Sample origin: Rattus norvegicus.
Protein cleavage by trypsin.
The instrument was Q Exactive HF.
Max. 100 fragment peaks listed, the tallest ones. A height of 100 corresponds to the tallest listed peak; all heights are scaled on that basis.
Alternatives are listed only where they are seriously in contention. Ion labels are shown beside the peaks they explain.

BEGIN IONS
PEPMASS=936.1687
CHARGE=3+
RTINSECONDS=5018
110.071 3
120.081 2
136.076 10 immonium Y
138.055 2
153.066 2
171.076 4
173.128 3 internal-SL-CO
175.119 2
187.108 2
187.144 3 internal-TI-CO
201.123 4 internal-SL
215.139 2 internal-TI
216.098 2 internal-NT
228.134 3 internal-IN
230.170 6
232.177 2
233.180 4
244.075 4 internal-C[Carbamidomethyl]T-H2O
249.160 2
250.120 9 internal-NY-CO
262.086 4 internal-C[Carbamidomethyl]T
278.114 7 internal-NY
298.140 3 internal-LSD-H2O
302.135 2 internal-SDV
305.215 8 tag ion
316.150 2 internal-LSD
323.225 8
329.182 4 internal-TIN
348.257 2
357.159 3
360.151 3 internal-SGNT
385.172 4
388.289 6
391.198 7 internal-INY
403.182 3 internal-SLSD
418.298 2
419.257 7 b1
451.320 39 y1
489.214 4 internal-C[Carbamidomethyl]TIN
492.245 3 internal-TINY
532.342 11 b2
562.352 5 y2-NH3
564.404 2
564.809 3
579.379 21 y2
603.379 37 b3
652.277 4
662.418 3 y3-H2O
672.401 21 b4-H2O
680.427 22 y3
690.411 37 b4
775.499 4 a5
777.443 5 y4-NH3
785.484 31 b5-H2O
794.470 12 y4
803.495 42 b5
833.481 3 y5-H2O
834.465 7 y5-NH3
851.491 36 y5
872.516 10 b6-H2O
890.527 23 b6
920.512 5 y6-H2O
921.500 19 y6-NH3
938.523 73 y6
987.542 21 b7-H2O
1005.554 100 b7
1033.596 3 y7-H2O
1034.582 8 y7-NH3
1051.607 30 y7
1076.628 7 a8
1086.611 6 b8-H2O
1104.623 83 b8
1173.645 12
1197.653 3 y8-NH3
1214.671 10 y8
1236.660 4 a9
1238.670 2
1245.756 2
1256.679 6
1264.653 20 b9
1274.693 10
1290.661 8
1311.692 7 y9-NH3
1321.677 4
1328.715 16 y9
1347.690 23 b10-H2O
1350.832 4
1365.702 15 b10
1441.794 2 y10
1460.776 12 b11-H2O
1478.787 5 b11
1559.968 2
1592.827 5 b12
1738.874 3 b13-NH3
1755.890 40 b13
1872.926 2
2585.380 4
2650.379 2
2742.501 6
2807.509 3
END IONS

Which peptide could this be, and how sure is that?
  [TMTpro]-NLASLSDVC[Carbamidomethyl]TINYISGNTQK[TMTpro], probability 0.99

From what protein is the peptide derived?
Tudor domain-containing protein 7 (Tdrd7, Q9R1R4), residues 395 to 414.

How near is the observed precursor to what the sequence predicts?
The error is +0.5 ppm relative to the theoretical m/z of 936.1682.